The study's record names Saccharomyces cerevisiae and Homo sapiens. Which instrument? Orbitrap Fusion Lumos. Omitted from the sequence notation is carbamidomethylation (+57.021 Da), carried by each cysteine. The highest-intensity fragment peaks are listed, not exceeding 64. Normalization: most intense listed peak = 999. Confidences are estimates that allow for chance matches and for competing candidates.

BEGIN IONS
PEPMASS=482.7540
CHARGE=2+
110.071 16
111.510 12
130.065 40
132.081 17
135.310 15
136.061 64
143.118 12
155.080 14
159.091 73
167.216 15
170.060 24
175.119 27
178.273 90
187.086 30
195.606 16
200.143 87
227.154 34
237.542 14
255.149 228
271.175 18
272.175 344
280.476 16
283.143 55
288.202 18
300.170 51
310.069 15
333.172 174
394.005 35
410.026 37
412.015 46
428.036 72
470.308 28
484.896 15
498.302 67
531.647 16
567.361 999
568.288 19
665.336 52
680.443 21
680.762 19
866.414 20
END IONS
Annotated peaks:
- y_1, 175.119
- y_2, 288.202
- y_4, 568.288
- y_5, 665.336
- y_5²⁺, 333.172
- b_2, 300.170
- y_2-NH3, 271.175
- y_4-H3PO4, 470.308
- y_5-H3PO4, 567.361
- y_6-H3PO4, 680.443
- a_2, 272.175
- W immonium, 159.091
Leading candidate: WLPS(ph)ILR
Posterior probability: 0.99
Chemical formula: C43H70N11O12P | Calculated monoisotopic mass: 963.4943 Da | Share of listed intensity explained: 62% | Bonds covered: 4 of 6 | Measured neutral mass: 963.493 Da | Residues the ladder does not order: W1-L2, S4-I5